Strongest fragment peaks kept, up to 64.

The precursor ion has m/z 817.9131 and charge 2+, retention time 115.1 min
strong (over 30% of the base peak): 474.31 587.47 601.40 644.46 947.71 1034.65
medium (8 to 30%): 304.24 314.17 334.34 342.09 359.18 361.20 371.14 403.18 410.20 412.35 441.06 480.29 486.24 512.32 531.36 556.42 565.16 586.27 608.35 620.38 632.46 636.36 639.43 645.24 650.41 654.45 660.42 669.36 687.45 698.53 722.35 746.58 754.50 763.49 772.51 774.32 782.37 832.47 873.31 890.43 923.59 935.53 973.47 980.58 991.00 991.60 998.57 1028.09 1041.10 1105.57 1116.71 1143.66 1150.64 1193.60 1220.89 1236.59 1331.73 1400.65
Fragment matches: 304.24 is y2 +ER, 403.18 is y3 +V, 474.31 is y4 +A, 587.47 is y5 +L, 644.46 is y6 +G, 832.47 is y8 +ST, 947.71 is y9 +D, 1034.65 is y10 +S, 371.14 is b4, 601.40 is b6 +MV, 890.43 is b9 +SDS, 991.60 is b10 +T, 1331.73 is b14, 973.47 is b10-H2O, 1143.66 is b12-H2O, 660.42 is a7
Top hit: GDVVMVSDSTGLAVER, 0.99
Molecular formula: C67H115N19O26S
Calculated mass: 1633.7981 Da
Precursor error: +8.3 ppm
Backbone bonds with an ion: 10 of 15
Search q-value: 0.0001

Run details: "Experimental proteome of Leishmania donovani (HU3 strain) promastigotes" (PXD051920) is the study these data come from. This one is from Leishmania donovani. Experimental condition: strain: HU3; material: promastigote cells; time: mid-logarithmic growth phase; medium: RPMI with 10% fetal bovine serum and hemin. Enzyme: trypsin. The experiment used LTQ Orbitrap Velos as its mass spectrometer. MS2 resolution: low (0.5 m/z tolerance).